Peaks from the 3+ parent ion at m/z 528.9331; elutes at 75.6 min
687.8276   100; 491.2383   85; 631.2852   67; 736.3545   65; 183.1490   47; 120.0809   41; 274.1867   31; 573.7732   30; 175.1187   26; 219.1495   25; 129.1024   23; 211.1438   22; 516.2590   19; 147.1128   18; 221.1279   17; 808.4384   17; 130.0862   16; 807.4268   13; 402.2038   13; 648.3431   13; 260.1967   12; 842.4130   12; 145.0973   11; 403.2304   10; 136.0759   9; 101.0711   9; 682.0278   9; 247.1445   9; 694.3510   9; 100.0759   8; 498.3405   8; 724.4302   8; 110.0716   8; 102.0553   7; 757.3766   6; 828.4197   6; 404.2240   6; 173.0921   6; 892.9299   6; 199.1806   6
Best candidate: LPLDDLDREDEVR - firm
Mods: none
Theoretical neutral mass: 1583.7791 Da
Explained intensity: 61%
Source protein: Nuclear pore complex protein Nup107 (Nup107, Q8BH74)
Location: 334-346
Species: Mus musculus
Measured neutral mass: 1583.777 Da
Order not shown by the fragments: L6-D7, R8-D10
What each peak is: 102.0553 = immonium E; 175.1187 = y1; 183.1490 = a2; 211.1438 = b2; 274.1867 = y2; 402.2038 = y6^2; 403.2304 = y3; 491.2383 = y12^3; 516.2590 = y8^2; 573.7732 = y9^2; 631.2852 = y10^2; 687.8276 = y11^2; 736.3545 = y12^2

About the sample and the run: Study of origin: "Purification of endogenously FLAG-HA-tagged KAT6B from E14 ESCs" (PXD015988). Organism(s): Mus musculus. Endogenous KAT6B was tagged at its N-terminus with FLAG-HA by CRISPR editing in mouse E14 embryonic stem cells, and KAT6B with its associated proteins was purified from nuclear extract by anti-FLAG affinity purification to identify interaction partners. Three replicate purifications were analysed. Sample conditions: strain: E14 embryonic stem cells; material: nuclear extract; genotype: endogenous N-terminal FLAG-HA-tagged Kat6b; treatment: FLAG affinity purification, bait KAT6B; extract: anti-FLAG pull-down eluate, in-gel trypsin digest. The peptides come from proteins digested with trypsin. Acquired on Orbitrap Fusion Lumos with HCD.